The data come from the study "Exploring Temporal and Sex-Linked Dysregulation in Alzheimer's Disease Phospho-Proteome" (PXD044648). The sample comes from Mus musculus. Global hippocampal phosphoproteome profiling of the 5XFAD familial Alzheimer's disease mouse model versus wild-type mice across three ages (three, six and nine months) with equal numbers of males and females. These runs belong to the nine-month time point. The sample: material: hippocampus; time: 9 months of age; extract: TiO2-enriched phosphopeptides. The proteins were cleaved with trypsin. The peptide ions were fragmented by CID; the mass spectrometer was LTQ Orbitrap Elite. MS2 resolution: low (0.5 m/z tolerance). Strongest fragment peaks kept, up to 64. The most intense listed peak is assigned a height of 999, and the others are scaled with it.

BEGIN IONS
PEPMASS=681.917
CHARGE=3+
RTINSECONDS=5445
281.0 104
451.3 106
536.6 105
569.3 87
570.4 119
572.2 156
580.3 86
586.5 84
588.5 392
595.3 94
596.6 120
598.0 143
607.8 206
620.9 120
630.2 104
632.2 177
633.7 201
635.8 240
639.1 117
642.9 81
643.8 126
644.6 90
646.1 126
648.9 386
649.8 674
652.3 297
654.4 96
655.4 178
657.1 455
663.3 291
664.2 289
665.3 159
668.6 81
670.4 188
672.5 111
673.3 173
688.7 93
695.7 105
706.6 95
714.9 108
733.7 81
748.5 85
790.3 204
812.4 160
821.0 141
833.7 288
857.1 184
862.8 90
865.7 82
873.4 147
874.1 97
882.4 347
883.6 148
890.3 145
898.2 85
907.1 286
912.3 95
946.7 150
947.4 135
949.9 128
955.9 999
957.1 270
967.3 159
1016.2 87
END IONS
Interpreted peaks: 281.0 is y2 +FD | 451.3 is y4 +GL | 655.4 is y6 +GF | 812.4 is b6 | 572.2 is b9^2+ +SED | 882.4 is b15^2+ | 955.9 is b16^2+ +F | 748.5 is b13-H3PO4^2+ | 907.1 is b16-H3PO4^2+ | 648.9 is p-H3PO4^3+
Candidates, best first:
1. KEES[Phospho]EESEDDMGFGLFD (0.65)
2. KEESEES[Phospho]EDDMGFGLFD (0.35)
Localization is not certain.
Taxon: Mus musculus